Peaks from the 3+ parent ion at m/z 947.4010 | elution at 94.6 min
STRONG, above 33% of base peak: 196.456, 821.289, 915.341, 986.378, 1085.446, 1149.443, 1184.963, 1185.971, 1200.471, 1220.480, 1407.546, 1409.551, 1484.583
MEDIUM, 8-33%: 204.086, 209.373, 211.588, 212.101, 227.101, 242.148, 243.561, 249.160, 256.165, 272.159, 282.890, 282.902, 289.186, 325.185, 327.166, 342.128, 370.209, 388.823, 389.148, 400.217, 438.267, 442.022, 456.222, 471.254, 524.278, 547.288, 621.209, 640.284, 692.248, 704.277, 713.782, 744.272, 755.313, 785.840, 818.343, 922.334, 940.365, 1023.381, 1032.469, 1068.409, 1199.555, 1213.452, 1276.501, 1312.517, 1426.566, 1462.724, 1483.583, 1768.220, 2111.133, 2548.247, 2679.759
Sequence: TGLQAAPADHC[Carbamidomethyl]YAGPEDVAC[Carbamidomethyl]DFC[Carbamidomethyl]TGR with an M+1 precursor - high, 90%
Modified residues: carbamidomethylation on C11, carbamidomethylation on C20 and carbamidomethylation on C23
Molecular formula: C117H175N35O42S3
Monoisotopic mass: 2838.1796 Da
Share of listed intensity explained: 47%
Cleavages seen: 12 of 25
Measured neutral mass: 2839.181 Da (M+1 peak)
Residues whose order the peaks leave open: T1-L3, P7-A13, P15-E16, F22-R26
Marked peaks:
- 640.284: y5
- 755.313: y6
- 915.341: y7
- 986.378: y8
- 1085.446: y9
- 1200.471: y10
- 1426.566: y12
- 713.782: y12²⁺
- 1483.583: y13
- 1149.443: y20²⁺
- 1184.963: y21²⁺
- 1220.480: y22²⁺
- 272.159: b3
- 400.217: b4
- 471.254: b5
- 1068.409: y9-NH3
- 1409.551: y12-NH3
- 524.278: b6-H2O
- 227.101: internal PE
- 242.148: internal LQ
- 342.128: internal PED
- 370.209: internal GLQA
- 744.272: internal PADHC[Carbamidomethyl]Y
- 1484.583: y13+i

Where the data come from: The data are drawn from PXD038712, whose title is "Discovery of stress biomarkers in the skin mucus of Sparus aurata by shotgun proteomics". The sample comes from Sparus aurata. Gilthead seabream were exposed to mild and more intense levels of different stressors (overcrowding, repeated net-handling, hypoxia) in triplicate tanks, with four fish per tank sampled. Skin mucus proteomes were profiled by shotgun proteomics to find minimally invasive stress biomarkers and stress-related pathway changes. Experimental condition: material: skin mucus; treatment: hypoxia. Proteolysis was carried out with trypsin. Instrument of acquisition: Q Exactive.